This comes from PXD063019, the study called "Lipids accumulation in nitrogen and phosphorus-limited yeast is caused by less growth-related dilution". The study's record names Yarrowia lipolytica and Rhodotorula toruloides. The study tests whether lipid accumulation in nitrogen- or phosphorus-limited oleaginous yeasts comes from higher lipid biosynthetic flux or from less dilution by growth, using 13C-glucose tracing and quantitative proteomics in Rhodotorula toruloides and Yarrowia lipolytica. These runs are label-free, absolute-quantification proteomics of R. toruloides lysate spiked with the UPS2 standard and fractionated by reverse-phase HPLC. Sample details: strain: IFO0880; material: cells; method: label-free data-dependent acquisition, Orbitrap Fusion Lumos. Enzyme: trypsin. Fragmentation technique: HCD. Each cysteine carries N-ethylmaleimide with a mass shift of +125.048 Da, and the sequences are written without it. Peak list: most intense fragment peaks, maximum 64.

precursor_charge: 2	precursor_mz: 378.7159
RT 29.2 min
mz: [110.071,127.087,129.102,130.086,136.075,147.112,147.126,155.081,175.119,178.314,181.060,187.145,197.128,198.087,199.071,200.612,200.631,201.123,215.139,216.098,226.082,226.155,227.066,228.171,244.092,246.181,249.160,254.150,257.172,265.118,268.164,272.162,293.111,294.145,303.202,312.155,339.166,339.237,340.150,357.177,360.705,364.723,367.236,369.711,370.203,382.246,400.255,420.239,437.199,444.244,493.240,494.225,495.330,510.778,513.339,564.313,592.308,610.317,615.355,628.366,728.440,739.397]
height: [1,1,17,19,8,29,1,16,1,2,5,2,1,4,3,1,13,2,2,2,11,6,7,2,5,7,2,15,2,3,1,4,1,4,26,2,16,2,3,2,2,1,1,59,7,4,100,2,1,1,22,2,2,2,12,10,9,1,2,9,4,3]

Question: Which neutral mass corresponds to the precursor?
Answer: 755.417 Da. Working: subtract the proton mass 1.00728 from the m/z, then multiply by 2.

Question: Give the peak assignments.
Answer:
mz,ion
147.112,y1 +K
246.181,y2 +V
303.202,y3 +G
400.255,y4 +P
200.631,y4(2+)
513.339,y5 +L
257.172,y5(2+)
628.366,y6 +D
244.092,b2 +QD
357.177,b3 +L
610.317,b6 +PGV
129.102,y1-18
130.086,y1-17
228.171,y2-18
382.246,y4-18
226.082,b2-18
227.066,b2-17
339.166,b3-18
340.150,b3-17
437.199,b4-17
493.240,b5-18
494.225,b5-17
592.308,b6-18
216.098,a2
369.711,precursor-18(2+)
370.203,precursor-17(2+)
127.087,int. PG-28
155.081,int. PG
254.150,int. PGV
268.164,int. LPG
367.236,int. LPGV

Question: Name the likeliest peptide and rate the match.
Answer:
- QDLPGVK: confident, 99%